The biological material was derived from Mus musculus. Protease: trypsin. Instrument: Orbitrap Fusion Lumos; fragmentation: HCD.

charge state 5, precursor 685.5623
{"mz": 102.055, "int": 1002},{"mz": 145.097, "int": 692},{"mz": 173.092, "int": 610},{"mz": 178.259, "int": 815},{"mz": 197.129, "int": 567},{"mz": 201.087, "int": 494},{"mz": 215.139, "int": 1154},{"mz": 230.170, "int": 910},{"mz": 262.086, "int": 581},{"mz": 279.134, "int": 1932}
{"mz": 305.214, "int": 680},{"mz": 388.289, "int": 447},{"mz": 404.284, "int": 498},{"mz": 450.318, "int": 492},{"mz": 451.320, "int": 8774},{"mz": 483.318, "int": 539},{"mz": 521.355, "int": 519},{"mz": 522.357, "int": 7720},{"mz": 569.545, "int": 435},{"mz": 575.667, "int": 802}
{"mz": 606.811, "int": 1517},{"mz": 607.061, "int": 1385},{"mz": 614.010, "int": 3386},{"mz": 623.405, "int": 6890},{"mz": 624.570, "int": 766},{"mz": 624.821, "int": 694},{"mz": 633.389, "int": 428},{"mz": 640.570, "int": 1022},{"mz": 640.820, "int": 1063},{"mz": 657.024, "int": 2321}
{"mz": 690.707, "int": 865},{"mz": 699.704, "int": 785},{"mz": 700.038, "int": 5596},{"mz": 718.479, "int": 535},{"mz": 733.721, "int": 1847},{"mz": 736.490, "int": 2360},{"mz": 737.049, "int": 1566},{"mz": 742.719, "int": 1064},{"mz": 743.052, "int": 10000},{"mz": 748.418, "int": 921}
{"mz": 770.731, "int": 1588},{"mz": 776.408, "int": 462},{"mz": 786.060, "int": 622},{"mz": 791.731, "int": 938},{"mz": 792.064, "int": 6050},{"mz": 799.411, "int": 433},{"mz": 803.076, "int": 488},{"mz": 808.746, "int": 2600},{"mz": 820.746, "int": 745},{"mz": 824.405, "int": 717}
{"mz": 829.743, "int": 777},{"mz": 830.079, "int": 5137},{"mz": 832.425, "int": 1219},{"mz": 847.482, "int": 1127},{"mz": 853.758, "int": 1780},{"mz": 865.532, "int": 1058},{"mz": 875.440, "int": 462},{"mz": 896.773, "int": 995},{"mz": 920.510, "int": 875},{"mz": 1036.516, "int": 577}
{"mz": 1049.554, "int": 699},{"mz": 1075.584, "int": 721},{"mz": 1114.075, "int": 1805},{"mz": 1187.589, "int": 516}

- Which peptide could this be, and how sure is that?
  [+304.2071]-VK[+304.2071]EMTERLEDEEEM[+15.9949]NAELTAK[+304.2071] - firm, 99%

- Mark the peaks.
  y1 +K[+304.2071] 451.320
y2 +A 522.357
y3 +T 623.405
y4 +L 736.490
y5 +E 865.532
b1 +[+304.2071]-V 404.284
b3^2 +K[+304.2071]E 483.318
b9^3 575.667
b10^2 +D 920.510
b10^3 614.010
b11^3 +E 657.024
b12^2 +E 1049.554
b12^3 700.038
b13^2 +E 1114.075
b13^3 743.052
b14^2 +M[+15.9949] 1187.589
b14^3 792.064
b15^3 +N 830.079
b16^3 +A 853.758
b17^3 +E 896.773
y4-H2O 718.479
int(TA-CO) 145.097
int(TA) 173.092
int(LT-H2O) 197.129
int(AE) 201.087
int(LT) 215.139
int(M[+15.9949]N) 262.086
immonium E 102.055
tag ion 305.214

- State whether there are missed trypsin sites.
  After K2 and R7; 2 in total.

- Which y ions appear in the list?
  y1, y2, y3, y4 and y5.

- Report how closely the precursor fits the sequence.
  Compared with the calculated m/z (685.5619), the error amounts to +0.6 ppm.

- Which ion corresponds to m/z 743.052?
  m/z 743.052, ion b13^3, the first 13 residues (VKEMTERLEDEEE), charge 3+.